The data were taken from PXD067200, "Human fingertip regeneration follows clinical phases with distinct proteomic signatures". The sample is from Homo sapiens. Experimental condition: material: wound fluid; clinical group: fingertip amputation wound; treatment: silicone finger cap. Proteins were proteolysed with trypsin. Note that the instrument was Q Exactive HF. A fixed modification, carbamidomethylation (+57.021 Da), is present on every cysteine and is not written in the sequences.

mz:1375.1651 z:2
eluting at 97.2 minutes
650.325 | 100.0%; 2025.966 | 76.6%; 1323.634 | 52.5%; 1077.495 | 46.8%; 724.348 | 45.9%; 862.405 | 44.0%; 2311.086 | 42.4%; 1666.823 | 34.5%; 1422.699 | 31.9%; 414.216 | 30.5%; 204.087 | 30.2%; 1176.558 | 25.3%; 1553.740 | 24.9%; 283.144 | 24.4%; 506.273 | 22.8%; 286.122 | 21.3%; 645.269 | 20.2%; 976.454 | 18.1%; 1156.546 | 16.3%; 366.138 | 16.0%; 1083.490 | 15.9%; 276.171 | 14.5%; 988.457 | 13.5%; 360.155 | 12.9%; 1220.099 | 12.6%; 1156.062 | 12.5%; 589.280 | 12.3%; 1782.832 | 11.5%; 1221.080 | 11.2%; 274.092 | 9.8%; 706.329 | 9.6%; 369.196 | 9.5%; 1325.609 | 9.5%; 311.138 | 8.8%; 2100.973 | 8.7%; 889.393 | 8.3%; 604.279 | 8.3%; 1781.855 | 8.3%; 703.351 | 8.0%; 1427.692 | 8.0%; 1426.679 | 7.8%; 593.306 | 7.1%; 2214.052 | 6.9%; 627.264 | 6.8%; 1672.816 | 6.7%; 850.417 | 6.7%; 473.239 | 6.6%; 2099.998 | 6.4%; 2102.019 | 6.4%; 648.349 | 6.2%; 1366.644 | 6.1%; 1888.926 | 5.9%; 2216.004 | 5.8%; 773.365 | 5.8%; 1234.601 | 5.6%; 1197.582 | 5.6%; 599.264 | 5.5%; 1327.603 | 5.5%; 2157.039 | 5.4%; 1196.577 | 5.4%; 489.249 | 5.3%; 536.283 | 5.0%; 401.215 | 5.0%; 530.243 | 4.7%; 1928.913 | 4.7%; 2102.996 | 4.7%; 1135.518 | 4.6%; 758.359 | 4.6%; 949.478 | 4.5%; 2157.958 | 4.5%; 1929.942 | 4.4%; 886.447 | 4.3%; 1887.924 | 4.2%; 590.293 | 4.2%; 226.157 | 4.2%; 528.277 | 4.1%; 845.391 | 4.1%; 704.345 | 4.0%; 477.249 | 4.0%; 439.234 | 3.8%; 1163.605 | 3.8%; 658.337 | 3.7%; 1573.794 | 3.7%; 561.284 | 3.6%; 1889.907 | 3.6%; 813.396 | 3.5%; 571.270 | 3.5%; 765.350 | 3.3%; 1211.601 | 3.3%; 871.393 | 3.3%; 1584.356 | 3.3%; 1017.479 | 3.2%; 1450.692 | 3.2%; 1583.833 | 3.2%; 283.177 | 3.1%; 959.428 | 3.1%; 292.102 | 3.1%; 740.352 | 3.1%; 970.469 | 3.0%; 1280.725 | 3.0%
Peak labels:
y4 506.273
y6 +GS 650.325
y7 +D 765.350
y8 +P 862.405
y9 +N 976.454
y10 +T 1077.495
y11 +V 1176.558
y12 +F 1323.634
y13 +V 1422.699
y14 +M 1553.740
y15 +L 1666.823
y16 +D 1781.855
y17 +F 1928.913
y18 +P 2025.966
y20 +GM 2214.052
y21 +P 2311.086
y21++ 1156.062
y22++ +K 1220.099
b2 +YF 311.138
b3 +K 439.234
b4 +P 536.283
b5 +G 593.306
b6 +M 724.348
b9 +PFD 1083.490
b10 +L 1196.577
b11 +M 1327.603
b12 +V 1426.679
b14 +FV 1672.816
b16 +TN 1887.924
b18 +PD 2099.998
b19 +G 2157.039
y4-NH3 489.249
y8-NH3 845.391
y9-NH3 959.428
y13-NH3++ 703.351
b6-H2O 706.329
b22-H2O++ 1197.582
a2 283.144
p-NH3++ 1366.644
int. KP 226.157
int. FK 276.171
int. KPG 283.177
int. PGM 286.122
int. PFD 360.155
int. KPGM 414.216
int. PFDL 473.239
int. MVFV 477.249
int. PGMPF 530.243
int. PFDLM 604.279
int. PGMPFD 645.269
b12 13C 1427.692
b16 13C 1888.926
Assignment: YFKPGMPFDLMVFVTNPDGSPAYR
Estimated probability: 0.99
PTMs: none | Chemical formula: C129H185N29O34S2 | Calculated mass: 2748.3080 Da | Share of listed intensity explained: 74% | Bond coverage: 19 of 23 | Source protein: Complement C3 (C3, P01024) | Residues: 363-386 | Taxon: Homo sapiens | Observed mass: 2748.316 Da | Order not shown by the fragments: Y1-F2, P21-R24